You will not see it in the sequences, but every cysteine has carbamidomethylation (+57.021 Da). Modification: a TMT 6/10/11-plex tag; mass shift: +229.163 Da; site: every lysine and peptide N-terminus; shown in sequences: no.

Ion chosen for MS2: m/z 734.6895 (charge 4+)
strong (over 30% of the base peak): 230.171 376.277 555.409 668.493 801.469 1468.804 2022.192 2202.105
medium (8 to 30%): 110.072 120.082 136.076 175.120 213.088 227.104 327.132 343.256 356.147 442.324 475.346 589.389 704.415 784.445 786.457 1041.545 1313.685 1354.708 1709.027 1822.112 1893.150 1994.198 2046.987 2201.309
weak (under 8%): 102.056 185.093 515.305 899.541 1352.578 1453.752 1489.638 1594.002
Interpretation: LVLIPEENVKDLAEIPDNVK, probability 0.99
Mods: only the fixed ones
Precursor mass error: +1.3 ppm
Bonds covered: 14 of 19
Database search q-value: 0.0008
Protein: Lon protease (lon, Q0KBK2)
Protein positions: 736-755
Neutral mass: 2934.729 Da
Interpreted peaks: immonium E (102.056), int(PD-CO) (185.093), int(PD) (213.088), int(PE) (227.104), whole tag (230.171), int(PDN) (327.132), b1 (343.256), int(PEE) (356.147), y1 (376.277), b2 (442.324), y2 (475.346), b3 (555.409), y3 (589.389), b4 (668.493), y4 (704.415), y5-NH3 (784.445), y5 (801.469), b10 (1594.002), b11 (1709.027), b12 (1822.112), b13 (1893.150), a14 (1994.198), b14 (2022.192)

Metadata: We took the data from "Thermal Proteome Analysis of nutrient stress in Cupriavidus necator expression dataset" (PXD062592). Organism: Cupriavidus necator H16. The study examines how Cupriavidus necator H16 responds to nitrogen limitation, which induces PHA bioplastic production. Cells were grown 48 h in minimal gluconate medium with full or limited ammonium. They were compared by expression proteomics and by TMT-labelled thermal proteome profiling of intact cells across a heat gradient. Sample conditions: strain: H16; material: cells. The peptides result from digestion with trypsin. The mass spectrometer was Q Exactive. Multiply charged fragments may be listed at their singly charged m/z, since the data were charge-deconvoluted.